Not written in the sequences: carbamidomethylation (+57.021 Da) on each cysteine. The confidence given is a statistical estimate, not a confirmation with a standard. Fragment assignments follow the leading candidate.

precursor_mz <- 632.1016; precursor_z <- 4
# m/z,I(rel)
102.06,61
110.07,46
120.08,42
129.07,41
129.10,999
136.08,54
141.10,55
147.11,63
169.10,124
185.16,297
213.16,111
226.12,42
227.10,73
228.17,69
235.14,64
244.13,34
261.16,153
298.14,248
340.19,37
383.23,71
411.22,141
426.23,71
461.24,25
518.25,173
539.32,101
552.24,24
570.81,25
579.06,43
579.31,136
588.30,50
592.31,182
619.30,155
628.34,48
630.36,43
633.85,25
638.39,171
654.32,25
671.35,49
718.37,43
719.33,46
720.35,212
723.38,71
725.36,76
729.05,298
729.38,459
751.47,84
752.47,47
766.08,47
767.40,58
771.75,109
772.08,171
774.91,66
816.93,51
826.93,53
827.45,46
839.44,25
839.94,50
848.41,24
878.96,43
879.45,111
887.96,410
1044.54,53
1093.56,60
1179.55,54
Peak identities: 147.11 [y1], 261.16 [y2], 461.24 [y4], 518.25 [y5], 619.30 [y6], 720.35 [y7], 848.41 [y8], 1179.55 [y11], 654.32 [y12(2+)], 718.37 [y13(2+)], 774.91 [y14(2+)], 839.44 [y15(2+)], 887.96 [y16(2+)], 592.31 [y16(3+)], 1044.54 [y19(2+)], 729.05 [y20(3+)], 771.75 [y21(3+)], 579.06 [y21(4+)], 213.16 [b2], 638.39 [b6], 751.47 [b7], 129.10 [y1-H2O], 244.13 [y2-NH3], 878.96 [y16-H2O(2+)], 879.45 [y16-NH3(2+)], 185.16 [a2], 129.07 [int(GA)], 141.10 [int(PA-CO)], 169.10 [int(PA)], 227.10 [int(PE)], 228.17 [int(VK)], 298.14 [int(PAE)], 340.19 [int(EIP)], 411.22 [int(PAEI)], 426.23 [int(KPAE)], 102.06 [imm E], 729.38 [y20(3+) 13C], 772.08 [y21(3+) 13C], 839.94 [y15(2+) 13C]
ID: IVKPAEIPELKKTETQTTGAENK (99%)
Modifications: none; Monoisotopic mass: 2524.3748 Da; Share of listed intensity explained: 80%; Cleavages seen: 17 of 22; From protein: Kanadaptin (SLC4A1AP, Q9BWU0); Position in protein: 523-545; Organism: Homo sapiens; Measured neutral mass: 2524.377 Da; Order taken from the database: I1-V2, A5-E6, T13-T15, A20-E21

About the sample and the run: This one is from Homo sapiens. The digest was prepared with trypsin. MS2 fragmentation method: HCD.